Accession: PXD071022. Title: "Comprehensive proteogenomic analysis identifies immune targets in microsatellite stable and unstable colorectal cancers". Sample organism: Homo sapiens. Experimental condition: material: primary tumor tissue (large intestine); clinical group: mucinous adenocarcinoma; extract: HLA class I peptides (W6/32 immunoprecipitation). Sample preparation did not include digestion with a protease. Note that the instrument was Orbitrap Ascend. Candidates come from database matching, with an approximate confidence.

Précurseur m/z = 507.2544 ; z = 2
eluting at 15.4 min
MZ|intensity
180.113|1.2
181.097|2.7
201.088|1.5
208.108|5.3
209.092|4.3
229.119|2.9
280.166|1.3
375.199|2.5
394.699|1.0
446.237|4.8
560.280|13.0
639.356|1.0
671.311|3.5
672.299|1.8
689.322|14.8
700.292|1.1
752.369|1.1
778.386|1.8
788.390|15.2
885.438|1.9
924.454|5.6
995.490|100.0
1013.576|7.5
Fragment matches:
y3 +REA	375.199
y4 +A	446.237
y5 +N	560.280
y6 +E	689.322
y7 +V	788.390
y7(2+)	394.699
y8 +P	885.438
b8	924.454
y2-18	201.088
y6-18	671.311
y6-17	672.299
b2-18	208.108
b2-17	209.092
b7-17	778.386
Proposed peptides:
* QPVENAREA (confidence 99%)
Mods: none | Formula: C41H68N14O16 | Monoisotopic mass: 1012.4938 Da | Mass error: +0.5 ppm | Explained intensity: 39% | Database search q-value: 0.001 | Source protein: Filamin-C (FLNC, Q14315) | Residues: 213-221 | Measured neutral mass: 1012.494 Da